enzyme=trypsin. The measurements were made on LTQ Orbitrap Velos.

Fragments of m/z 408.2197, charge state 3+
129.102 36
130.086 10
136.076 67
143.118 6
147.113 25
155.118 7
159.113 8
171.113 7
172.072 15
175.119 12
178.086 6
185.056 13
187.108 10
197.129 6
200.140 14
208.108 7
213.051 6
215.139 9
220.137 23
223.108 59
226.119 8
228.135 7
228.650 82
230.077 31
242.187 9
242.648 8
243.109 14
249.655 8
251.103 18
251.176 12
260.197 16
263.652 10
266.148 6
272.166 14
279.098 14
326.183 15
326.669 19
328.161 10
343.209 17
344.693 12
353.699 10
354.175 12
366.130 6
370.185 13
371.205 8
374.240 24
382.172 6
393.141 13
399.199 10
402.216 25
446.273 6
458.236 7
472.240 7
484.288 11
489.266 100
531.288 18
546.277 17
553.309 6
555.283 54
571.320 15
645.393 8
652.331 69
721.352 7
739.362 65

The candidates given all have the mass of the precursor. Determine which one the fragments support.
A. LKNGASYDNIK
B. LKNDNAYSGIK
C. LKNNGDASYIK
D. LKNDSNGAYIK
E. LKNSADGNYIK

Candidate A.

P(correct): 0.99
Labelled peaks: 129.10 y1-H2O, 130.09 y1-NH3, 136.08 immonium Y, 147.11 y1, 172.07 internal-NG, 200.14 internal-NI-CO, 223.11 internal-SY-CO, 228.14 internal-NI, 230.08 internal-DN, 242.19 b2, 242.65 b5 2+, 243.11 internal-NGA, 251.10 internal-SY, 260.20 y2, 279.10 internal-YD, 326.67 y5 2+, 366.13 internal-SYD, 370.19 y6 2+, 371.21 internal-KNGA, 374.24 y3, 393.14 internal-YDN, 402.22 p-H2O 3+, 472.24 y4-NH3, 484.29 b5, 489.27 y4, 546.28 y10-H2O 2+, 553.31 b6-H2O, 555.28 y10 2+, 571.32 b6, 652.33 y5, 721.35 y6-H2O, 739.36 y6